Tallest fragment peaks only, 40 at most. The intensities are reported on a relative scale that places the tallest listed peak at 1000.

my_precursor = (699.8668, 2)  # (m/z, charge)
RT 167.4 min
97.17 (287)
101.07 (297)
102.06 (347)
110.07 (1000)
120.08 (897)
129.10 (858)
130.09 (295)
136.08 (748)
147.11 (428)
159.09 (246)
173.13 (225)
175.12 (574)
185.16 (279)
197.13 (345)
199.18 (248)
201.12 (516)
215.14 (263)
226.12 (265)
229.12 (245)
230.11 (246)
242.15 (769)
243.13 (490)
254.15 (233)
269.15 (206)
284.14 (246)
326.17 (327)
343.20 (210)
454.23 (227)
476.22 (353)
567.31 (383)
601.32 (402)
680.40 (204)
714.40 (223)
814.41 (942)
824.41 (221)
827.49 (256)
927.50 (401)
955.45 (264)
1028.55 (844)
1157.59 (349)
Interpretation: GALETLLPQC(nem)TK
Assignment confidence: almost certain, 99%
Modifications: N-ethylmaleimide on C10
Molecular formula: C61H103N15O20S
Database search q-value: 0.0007
Neutral mass: 1397.719 Da
Explained peaks: a2 (101.07), immonium E (102.06), y1-H2O (129.10), y1-NH3 (130.09), y1 (147.11), b3 (242.15), b5-H2O (454.23), y3 (476.22), b6-H2O (567.31), b7-H2O (680.40), y6 (814.41), y7 (927.50), y8 (1028.55), y9 (1157.59)

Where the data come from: Taxon: Drosophila melanogaster. Sample details: strain: S2R+; material: cells; genotype: control knockdown (lacZ dsRNA). Digestion of the proteins employed trypsin. How were the spectra acquired? On Q Exactive Plus, using HCD.